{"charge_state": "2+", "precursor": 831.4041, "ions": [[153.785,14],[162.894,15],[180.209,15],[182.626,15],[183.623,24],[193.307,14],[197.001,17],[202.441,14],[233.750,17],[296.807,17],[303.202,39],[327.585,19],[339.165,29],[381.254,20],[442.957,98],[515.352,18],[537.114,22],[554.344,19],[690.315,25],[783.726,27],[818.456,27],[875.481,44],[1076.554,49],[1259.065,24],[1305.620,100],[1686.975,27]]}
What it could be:
* SPTANDSNGSESVIGVK	90%
Modifications: none
Elemental formula: C67H112N20O29
Calculated monoisotopic mass: 1660.7904 Da
Error: +1.9 ppm
Explained intensity: 41%
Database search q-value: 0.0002
Matched peaks: y(3)+ at 303.20; y(5)+ at 515.35; y(8)+ at 818.46; y(9)+ at 875.48; y(11)+ at 1076.55; y(13)+ at 1305.62; b(4)-H2O+ at 339.17

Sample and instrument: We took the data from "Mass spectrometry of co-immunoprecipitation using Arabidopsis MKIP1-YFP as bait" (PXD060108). Origin (species): Arabidopsis thaliana. Recorded for this sample: strain: Col-0; extract: anti-YFP co-immunoprecipitate. Proteins were proteolysed with trypsin. Acquisition was done on Q Exactive. Processing: isotope clusters collapsed and converted to charge 1; other peaks left as measured.